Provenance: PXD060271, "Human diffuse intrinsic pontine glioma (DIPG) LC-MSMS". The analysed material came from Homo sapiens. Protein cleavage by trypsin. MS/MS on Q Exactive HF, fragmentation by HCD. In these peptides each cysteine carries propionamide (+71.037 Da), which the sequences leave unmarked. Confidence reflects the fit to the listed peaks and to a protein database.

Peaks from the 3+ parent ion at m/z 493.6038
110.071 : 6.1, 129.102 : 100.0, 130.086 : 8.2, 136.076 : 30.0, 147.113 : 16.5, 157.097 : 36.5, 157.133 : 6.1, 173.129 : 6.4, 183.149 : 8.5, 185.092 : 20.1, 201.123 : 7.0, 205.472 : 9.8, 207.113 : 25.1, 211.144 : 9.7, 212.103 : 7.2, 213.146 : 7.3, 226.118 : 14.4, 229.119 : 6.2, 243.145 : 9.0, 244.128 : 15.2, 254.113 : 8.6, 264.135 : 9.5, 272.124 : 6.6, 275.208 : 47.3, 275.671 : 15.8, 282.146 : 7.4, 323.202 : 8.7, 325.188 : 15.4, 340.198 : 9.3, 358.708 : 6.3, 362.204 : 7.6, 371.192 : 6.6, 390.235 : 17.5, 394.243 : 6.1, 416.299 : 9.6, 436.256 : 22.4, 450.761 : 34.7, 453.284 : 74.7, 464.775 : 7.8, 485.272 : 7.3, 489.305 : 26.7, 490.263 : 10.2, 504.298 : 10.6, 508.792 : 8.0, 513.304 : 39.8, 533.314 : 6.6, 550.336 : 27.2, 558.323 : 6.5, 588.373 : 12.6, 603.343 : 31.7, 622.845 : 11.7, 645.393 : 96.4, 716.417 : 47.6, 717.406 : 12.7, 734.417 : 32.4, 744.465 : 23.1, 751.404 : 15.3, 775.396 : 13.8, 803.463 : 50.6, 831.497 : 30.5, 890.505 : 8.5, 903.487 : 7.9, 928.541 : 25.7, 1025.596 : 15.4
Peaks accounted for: 129.102 = y1-H2O; 130.086 = y1-NH3; 136.076 = imm Y; 147.113 = y1; 207.113 = a2; 416.299 = y3; 508.792 = y8(2+); 558.323 = y9(2+); 622.845 = y10(2+); 775.396 = y6; 903.487 = y7
Interpretation: AYEVLKDEDLRK
Estimated confidence: probable
Other contenders: none
Theoretical neutral mass: 1477.7777 Da; Explained intensity: 19%; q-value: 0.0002; Organism: Homo sapiens; Order not fixed by the main ion series: A1-Y2, D7-D9, L10-R11